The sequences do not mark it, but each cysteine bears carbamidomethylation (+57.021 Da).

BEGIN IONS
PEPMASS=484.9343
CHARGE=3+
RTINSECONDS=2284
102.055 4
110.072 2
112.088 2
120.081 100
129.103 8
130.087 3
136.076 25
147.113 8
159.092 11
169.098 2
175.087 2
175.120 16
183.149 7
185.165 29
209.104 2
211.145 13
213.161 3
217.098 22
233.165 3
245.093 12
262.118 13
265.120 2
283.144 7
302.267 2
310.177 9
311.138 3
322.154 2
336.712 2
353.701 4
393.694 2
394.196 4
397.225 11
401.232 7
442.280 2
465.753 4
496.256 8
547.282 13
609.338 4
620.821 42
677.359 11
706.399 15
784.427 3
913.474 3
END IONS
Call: VLFYEEELVRR, confident
Theoretical neutral mass: 1451.7773 Da; Precursor error: +2.6 ppm; Intensity explained: 61%; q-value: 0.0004; Protein match: Serine/threonine-protein kinase MRCK beta (Cdc42bpb, Q7TT50); Location: 694-704; Observed mass: 1451.781 Da; Order not fixed by the main ion series: E7-R10
Interpreted peaks:
m/z 102.06: imm E
m/z 112.09: imm R-NH3
m/z 120.08: imm F
m/z 136.08: imm Y
m/z 175.12: y1
m/z 185.17: a2
m/z 213.16: b2
m/z 283.14: internal FY-CO
m/z 311.14: internal FY
m/z 336.71: y5(2+)
m/z 401.23: y6(2+)
m/z 465.75: y7(2+)
m/z 547.28: y8(2+)
m/z 620.82: y9(2+)
m/z 677.36: y10(2+)
m/z 784.43: y6-NH3
m/z 913.47: y7-NH3

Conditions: The sample material stems from Mus musculus. Experimental condition: strain: GAN-KP gastric cancer cells; material: extracellular vesicles from conditioned medium. Enzyme: trypsin. Run on Q Exactive.